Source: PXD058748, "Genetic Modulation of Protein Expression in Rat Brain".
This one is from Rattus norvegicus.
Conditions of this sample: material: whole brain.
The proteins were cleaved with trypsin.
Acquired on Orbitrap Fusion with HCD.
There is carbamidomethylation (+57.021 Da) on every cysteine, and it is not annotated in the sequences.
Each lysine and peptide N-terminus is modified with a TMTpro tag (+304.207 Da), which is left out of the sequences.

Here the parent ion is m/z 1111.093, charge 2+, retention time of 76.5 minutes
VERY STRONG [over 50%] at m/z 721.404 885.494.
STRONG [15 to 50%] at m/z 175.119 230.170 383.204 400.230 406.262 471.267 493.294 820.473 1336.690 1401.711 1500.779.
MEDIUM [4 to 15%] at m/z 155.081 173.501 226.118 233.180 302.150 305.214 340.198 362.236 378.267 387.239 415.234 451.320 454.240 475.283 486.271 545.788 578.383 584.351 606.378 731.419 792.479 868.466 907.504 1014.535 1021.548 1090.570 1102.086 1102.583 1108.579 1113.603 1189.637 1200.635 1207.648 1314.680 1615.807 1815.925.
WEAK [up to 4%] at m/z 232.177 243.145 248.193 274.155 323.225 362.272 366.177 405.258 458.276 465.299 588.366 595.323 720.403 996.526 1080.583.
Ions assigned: internal-PG = 155.081 | y1 = 175.119 | internal-APG = 226.118 | internal-PGF = 302.150 | tag ion = 305.214 | a1 = 378.267 | y4-NH3 = 383.204 | y4 = 400.230 | b1 = 406.262 | internal-PGFL = 415.234 | y5-NH3 = 454.240 | a2 = 465.299 | y5 = 471.267 | b2-H2O = 475.283 | internal-PGFLA = 486.271 | b2 = 493.294 | a3 = 578.383 | y6 = 584.351 | b3-H2O = 588.366 | b3 = 606.378 | b4 = 721.404 | y7 = 731.419 | a5 = 792.479 | b5 = 820.473 | y9-NH3 = 868.466 | y9 = 885.494 | b6 = 907.504 | y10-H2O = 996.526 | y10 = 1014.535 | b7 = 1021.548 | a8 = 1080.583 | b8-H2O = 1090.570 | p-H2O²⁺ = 1102.086 | p-NH3²⁺ = 1102.583 | b8 = 1108.579 | y11 = 1113.603 | b9-H2O = 1189.637 | y12 = 1200.635 | b9 = 1207.648 | y13 = 1314.680 | b10 = 1336.690 | y14 = 1401.711 | y15 = 1500.779 | y16 = 1615.807 | y18 = 1815.925
Putative peptide: TSLDVSNSVEPGFLAPGAR, probability 99%
Modified residues: only the fixed ones | Chemical formula: C91[13C]7H158N24[15N]2O32 | Share of listed intensity explained: 87% | Bonds covered: 15 of 18 | Order taken from the database: P11-G12, P16-A18